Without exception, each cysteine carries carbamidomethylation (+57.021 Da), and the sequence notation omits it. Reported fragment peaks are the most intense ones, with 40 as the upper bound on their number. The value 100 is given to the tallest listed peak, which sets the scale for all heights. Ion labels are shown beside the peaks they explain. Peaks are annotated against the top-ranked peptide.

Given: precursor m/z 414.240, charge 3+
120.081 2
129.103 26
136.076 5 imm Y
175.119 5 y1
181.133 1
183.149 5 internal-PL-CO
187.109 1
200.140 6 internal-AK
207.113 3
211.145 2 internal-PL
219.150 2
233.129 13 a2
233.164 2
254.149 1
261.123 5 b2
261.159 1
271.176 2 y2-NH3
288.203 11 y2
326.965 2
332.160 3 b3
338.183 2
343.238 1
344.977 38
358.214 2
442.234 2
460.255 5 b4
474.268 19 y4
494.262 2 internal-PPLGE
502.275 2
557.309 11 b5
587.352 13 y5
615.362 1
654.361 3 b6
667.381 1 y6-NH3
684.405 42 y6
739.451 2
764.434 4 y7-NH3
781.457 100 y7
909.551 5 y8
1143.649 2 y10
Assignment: PYAKPPLGELR (70%) / PYAKPPIGELR (30%)
I/L variants: identical fragment masses.
Measured neutral mass: 1239.698 Da

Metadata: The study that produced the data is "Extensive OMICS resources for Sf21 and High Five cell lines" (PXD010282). Organisms in this study: Spodoptera frugiperda and Trichoplusia ni. Conditions of this sample: strain: High Five; material: cells; extract: tryptic peptides, high pH reversed-phase prefractionated; method: MaxQuant Andromeda peak list, HCD FTMS. Cleavage enzyme: trypsin. Processing: isotope clusters collapsed and converted to charge 1; other peaks left as measured.